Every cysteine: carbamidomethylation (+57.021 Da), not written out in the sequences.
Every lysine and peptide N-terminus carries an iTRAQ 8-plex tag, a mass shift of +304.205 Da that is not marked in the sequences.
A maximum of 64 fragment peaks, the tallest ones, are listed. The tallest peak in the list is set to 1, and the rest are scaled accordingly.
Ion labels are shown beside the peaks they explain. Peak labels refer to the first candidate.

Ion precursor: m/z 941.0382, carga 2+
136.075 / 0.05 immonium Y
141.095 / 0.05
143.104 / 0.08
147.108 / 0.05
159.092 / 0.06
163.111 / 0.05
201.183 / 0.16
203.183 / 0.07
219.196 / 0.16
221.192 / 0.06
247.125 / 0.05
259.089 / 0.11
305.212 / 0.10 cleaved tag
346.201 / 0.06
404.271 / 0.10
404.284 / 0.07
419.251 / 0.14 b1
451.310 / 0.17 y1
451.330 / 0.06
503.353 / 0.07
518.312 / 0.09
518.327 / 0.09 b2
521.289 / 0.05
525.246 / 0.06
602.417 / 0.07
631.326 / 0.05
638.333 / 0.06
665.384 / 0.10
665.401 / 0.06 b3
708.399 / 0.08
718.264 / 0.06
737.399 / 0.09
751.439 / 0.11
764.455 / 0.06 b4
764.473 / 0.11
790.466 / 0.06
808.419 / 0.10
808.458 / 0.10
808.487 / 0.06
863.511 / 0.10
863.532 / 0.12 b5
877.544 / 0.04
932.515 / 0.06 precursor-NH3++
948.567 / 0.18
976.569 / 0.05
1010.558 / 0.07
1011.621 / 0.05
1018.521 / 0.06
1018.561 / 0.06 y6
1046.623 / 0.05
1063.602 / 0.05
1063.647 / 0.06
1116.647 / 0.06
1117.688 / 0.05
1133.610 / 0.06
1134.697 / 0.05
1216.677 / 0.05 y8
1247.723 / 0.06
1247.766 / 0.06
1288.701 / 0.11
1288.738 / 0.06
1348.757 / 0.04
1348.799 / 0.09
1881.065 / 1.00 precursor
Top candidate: NVFVVFYAGEK
Probability: 90%
Modifications: only the fixed ones
Formula: C76[13C]14H137N19[15N]2O22
Theoretical neutral mass: 1880.0657 Da
Matched intensity: 34%
Bonds covered: 6 of 10
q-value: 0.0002
Measured neutral mass: 1880.062 Da
Order not shown by the fragments: F6-E10

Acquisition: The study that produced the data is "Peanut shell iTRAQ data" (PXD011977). Taxonomy: Arachis hypogaea. Conditions of this sample: run type: fraction series; material: shell; extract: high-pH reversed-phase peptide fraction; itraq channels: mixed treatment conditions. Protein digestion was performed with trypsin. The instrument in this experiment was TripleTOF 5600.